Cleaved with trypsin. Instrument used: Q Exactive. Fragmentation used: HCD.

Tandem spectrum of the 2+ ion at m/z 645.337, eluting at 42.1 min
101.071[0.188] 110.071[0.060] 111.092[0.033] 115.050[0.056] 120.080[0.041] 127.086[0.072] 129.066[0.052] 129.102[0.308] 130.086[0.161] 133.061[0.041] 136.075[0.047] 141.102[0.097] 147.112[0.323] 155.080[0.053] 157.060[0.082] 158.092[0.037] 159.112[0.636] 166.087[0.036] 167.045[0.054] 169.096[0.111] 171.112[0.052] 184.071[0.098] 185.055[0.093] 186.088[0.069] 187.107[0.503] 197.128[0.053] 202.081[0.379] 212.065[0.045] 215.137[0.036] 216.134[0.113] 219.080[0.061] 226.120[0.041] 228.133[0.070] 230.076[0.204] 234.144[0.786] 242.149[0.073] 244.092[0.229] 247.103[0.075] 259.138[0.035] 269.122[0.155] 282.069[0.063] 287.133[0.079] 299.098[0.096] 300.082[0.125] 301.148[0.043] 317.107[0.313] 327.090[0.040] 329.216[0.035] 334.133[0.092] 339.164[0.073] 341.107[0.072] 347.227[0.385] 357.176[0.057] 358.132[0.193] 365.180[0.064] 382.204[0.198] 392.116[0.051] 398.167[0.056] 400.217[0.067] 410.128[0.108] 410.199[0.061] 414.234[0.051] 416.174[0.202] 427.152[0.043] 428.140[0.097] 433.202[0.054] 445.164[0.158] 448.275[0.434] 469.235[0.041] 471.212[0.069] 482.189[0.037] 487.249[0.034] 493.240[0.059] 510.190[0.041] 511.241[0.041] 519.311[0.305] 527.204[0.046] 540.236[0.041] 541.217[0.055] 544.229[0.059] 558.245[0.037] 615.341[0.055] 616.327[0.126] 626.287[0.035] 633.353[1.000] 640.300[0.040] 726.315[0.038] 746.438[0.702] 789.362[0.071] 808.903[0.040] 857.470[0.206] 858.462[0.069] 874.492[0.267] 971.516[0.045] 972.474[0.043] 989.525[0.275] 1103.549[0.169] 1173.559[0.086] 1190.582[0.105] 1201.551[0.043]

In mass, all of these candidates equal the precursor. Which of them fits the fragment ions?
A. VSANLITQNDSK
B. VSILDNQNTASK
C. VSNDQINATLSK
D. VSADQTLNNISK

Choice C (VSNDQINATLSK). Matched b and y fragment ions: 5 for A, 5 for B, 15 for C and 6 for D.

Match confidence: secure
Interpreted peaks: 147.112 y1, 234.144 y2, 347.227 y3, 448.275 y4, 519.311 y5, 633.353 y6, 746.438 y7, 874.492 y8, 989.525 y9, 1103.549 y10, 1190.582 y11, 187.107 b2, 301.148 b3, 416.174 b4, 544.229 b5, 129.102 y1-H2O, 130.086 y1-NH3, 216.134 y2-H2O, 329.216 y3-H2O, 615.341 y6-H2O, 616.327 y6-NH3, 857.470 y8-NH3, 971.516 y9-H2O, 1173.559 y11-NH3, 169.096 b2-H2O, 398.167 b4-H2O, 527.204 b5-NH3, 159.112 a2, 158.092 internal NA-CO, 184.071 internal SN-H2O, 186.088 internal NA, 197.128 internal TL-H2O, 202.081 internal SN, 215.137 internal TL, 228.133 internal IN, 230.076 internal ND, 242.149 internal QI, 244.092 internal DQ, 269.122 internal NAT-H2O, 287.133 internal NAT, 299.098 internal SND-H2O, 317.107 internal SND, 357.176 internal DQI, 358.132 internal NDQ, 400.217 internal INAT, 445.164 internal SNDQ, 101.071 Imm-Q